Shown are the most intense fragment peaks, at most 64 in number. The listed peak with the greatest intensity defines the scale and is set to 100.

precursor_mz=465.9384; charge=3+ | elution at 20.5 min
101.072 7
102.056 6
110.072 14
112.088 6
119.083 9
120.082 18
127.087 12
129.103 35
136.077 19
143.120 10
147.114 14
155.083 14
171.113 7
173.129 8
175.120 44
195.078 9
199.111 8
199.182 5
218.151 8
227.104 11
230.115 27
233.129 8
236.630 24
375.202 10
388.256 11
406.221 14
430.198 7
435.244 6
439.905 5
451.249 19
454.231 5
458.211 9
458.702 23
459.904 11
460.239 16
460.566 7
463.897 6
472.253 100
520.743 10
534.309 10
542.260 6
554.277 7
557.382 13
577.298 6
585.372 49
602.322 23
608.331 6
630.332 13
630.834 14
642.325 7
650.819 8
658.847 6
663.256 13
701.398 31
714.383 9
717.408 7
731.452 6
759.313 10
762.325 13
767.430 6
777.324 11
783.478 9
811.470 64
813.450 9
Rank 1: IRTTLPELPAER, 0.99
Molecular formula: C61H106N18O19
Monoisotopic mass: 1394.7882 Da
Intensity explained: 38%
Backbone bonds with an ion: 6 of 11
Species: Acididesulfobacillus acetoxydans
Observed mass: 1394.793 Da
Annotation:
175.120	y1 +R
375.202	y3 +AE
472.253	y4 +P
236.630	y4 2+
714.383	y6 +EL
406.221	y7 2+ +P
585.372	b5
811.470	b7 +PE
127.087	b2-NH3 2+
557.382	a5
783.478	a7
102.056	immonium E
112.088	immonium R-NH3

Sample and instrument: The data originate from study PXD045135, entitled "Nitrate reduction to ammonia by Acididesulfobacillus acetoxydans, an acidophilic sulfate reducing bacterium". The material is from Acididesulfobacillus acetoxydans. Recorded for this sample: strain: DSM 29876; material: cells; medium: anoxic basal medium with glycerol and yeast extract; time: mid-exponential phase; treatment: sulfate as electron acceptor (20 mM sulfate). Digest: trypsin. MS instrument: Orbitrap Exploris 480 | fragmentation: HCD.